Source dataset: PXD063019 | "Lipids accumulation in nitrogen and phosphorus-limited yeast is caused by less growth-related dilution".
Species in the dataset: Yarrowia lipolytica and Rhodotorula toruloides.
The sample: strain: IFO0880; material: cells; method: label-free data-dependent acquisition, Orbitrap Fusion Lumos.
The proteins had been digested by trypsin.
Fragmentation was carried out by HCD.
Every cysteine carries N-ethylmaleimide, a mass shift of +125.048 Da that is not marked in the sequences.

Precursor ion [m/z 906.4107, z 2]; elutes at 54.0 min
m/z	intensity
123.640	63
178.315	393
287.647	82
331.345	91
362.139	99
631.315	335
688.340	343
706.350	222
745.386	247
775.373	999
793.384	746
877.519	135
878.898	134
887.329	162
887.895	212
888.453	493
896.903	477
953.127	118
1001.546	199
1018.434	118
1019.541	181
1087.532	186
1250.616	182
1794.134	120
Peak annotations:
mz,ion
745.386,y6
1087.532,y9 +VDQ
1250.616,y10 +Y
362.139,b3 +M(ox)VD
631.315,y5-NH3
Best match: M(ox)VDEAYVDQPSWVEK
Match confidence: probable
Close rivals: none
Modified residues: oxidation on M1
Formula: C80H118N18O28S
Theoretical neutral mass: 1810.8084 Da
Error: -0.8 ppm
Observed mass: 1810.807 Da